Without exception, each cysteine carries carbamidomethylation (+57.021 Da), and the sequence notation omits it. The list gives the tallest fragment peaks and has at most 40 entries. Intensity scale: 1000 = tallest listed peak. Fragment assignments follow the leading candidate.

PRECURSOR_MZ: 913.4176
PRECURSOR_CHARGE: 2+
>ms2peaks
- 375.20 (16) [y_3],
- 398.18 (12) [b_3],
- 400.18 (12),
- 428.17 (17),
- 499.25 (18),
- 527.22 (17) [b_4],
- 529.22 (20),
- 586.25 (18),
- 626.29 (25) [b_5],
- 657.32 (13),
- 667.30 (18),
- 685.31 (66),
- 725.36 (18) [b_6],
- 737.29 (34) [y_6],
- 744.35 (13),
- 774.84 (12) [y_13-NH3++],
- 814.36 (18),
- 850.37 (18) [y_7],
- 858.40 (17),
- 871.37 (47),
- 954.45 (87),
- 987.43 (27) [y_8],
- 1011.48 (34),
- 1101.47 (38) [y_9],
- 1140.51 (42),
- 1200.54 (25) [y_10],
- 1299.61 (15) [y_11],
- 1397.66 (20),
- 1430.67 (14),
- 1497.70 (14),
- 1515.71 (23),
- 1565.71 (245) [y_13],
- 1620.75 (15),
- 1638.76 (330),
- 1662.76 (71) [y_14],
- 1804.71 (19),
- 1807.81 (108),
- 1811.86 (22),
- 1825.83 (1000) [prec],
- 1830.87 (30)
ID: YPHEVVNHLSCDEAR
P(correct): 0.99
PTMs: only the fixed ones
Elemental formula: C77H116N24O26S
Monoisotopic mass: 1824.8213 Da
Error: -0.4 ppm
Backbone bonds with an ion: 10 of 14
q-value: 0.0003
Organism: Mus musculus
Residues the ladder does not order: S10-D12, E13-R15

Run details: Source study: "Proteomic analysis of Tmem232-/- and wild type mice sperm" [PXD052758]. Sampled organism(s): Mus musculus. Experimental condition: material: sperm from caudal epididymis; time: 8 weeks old; multiplexed genotypes: Tmem232 knockout and wild type. Proteins were subjected to digestion with trypsin. Instrument for these spectra: timsTOF Pro. Note that fragments of known charge are reported as if singly charged.